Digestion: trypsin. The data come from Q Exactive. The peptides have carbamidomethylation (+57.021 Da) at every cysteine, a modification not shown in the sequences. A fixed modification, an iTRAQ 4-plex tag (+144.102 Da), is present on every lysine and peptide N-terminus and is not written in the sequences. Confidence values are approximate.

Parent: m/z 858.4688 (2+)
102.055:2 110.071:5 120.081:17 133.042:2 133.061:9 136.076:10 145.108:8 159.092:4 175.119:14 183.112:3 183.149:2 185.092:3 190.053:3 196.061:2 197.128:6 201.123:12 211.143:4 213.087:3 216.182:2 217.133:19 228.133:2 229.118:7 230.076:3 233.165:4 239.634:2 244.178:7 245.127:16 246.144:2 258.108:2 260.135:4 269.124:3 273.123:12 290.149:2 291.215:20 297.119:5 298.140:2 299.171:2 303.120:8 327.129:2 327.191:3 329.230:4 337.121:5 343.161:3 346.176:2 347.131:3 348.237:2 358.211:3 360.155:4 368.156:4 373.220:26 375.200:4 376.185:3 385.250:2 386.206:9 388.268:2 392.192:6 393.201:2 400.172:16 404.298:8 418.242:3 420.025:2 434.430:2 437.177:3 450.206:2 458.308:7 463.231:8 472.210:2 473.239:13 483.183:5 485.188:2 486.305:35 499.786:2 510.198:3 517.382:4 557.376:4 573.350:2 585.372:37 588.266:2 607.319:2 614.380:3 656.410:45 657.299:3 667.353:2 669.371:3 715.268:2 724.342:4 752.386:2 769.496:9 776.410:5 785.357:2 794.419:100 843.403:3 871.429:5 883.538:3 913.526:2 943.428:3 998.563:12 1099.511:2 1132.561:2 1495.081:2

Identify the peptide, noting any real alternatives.
VEIVAINDPFIDLN, 99%

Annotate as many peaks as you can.
102.055 (E immonium), 120.081 (F immonium), 133.061 (y1), 145.108 (tag ion), 216.182 (a1), 228.133 (y2-H2O), 229.118 (y2-NH3), 244.178 (b1), 246.144 (y2), 299.171 (int(AIN)), 327.129 (int(NDP)), 343.161 (y3-H2O), 358.211 (int(PFI)), 360.155 (int(DPF)), 373.220 (b2), 376.185 (int(FID)), 458.308 (a3), 473.239 (int(DPFI)), 486.305 (b3), 557.376 (a4), 585.372 (b4), 656.410 (b5), 769.496 (b6), 883.538 (b7), 998.563 (b8)

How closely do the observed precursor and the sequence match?
Computed m/z 858.4704, giving -1.9 ppm error.

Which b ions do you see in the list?
b1, b2, b3, b4, b5, b6, b7 and b8.